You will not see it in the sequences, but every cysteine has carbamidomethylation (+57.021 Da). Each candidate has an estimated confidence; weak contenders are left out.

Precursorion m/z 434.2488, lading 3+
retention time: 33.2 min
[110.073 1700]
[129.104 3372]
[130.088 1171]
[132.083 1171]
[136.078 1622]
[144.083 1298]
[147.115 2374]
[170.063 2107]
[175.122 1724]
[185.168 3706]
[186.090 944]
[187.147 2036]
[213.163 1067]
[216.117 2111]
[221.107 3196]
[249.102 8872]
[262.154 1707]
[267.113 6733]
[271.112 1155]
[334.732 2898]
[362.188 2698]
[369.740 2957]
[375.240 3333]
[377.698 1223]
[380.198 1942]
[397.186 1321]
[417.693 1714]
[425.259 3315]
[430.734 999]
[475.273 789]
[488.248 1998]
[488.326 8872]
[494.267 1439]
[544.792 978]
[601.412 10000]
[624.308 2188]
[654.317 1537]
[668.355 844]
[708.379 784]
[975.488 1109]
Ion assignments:
147.115,y1 +K
430.734,y7^2
975.488,y8 +N[Deamidated]
488.248,y8^2
544.792,y9^2 +I
213.163,b2 +IV
129.104,y1-H2O
130.088,y1-NH3
185.168,a2
Sequence: IVIN[Deamidated]DKDQNLK
Estimated confidence: 0.80
Alternatives: something unlisted (0.20)

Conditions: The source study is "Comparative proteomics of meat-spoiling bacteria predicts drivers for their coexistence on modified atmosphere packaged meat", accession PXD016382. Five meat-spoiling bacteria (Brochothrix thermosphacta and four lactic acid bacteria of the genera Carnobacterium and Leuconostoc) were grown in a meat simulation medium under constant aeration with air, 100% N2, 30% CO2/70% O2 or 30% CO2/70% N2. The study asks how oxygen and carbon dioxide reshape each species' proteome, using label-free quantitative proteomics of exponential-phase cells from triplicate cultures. The protein sample was treated with trypsin for digestion. Spectra were recorded on Q Exactive HF-X using HCD fragmentation.